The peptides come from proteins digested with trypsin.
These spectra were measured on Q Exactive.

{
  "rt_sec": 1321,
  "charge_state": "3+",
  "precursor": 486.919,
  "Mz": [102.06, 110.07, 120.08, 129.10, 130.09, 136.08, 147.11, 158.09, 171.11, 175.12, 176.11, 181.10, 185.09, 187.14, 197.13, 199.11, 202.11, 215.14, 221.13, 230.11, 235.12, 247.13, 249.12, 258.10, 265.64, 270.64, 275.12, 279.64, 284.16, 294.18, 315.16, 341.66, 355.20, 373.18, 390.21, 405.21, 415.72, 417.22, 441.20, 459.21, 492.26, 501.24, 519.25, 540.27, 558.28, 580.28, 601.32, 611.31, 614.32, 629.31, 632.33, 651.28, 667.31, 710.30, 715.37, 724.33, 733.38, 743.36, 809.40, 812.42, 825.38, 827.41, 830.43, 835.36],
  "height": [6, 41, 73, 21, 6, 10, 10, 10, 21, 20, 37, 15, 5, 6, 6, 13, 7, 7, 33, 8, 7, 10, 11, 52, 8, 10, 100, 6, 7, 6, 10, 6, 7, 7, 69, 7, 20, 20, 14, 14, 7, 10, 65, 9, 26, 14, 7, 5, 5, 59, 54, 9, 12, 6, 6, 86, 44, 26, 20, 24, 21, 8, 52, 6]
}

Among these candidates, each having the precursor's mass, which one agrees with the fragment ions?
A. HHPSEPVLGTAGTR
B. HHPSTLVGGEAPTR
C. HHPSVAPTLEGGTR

The answer is C.

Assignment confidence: very high
Ions assigned:
175.12 y1
390.21 y4
519.25 y5
632.33 y6
733.38 y7
830.43 y8
415.72 y8²⁺
275.12 b2
459.21 b4
230.11 b4²⁺
558.28 b5
279.64 b5²⁺
629.31 b6
315.16 b6²⁺
827.41 b8
158.09 y1-NH3
373.18 y4-NH3
501.24 y5-H2O
614.32 y6-H2O
715.37 y7-H2O
812.42 y8-H2O
492.26 y10-NH3²⁺
441.20 b4-H2O
540.27 b5-H2O
270.64 b5-H2O²⁺
611.31 b6-H2O
809.40 b8-H2O
405.21 b8-H2O²⁺
247.13 a2
171.11 internal-VA
181.10 internal-PT-H2O
185.09 internal-PS
187.14 internal-TL-CO
197.13 internal-TL-H2O
199.11 internal-PT
215.14 internal-TL
235.12 internal-HP
284.16 internal-PSV
355.20 internal-PSVA
102.06 imm E
110.07 imm H
Looks chimeric with: FTGSYGQGR, charge 2, m/z 486.73; its peaks: b2 249.12, y4 417.22, y5 580.28, y6 667.31, y7 724.33, y8 825.38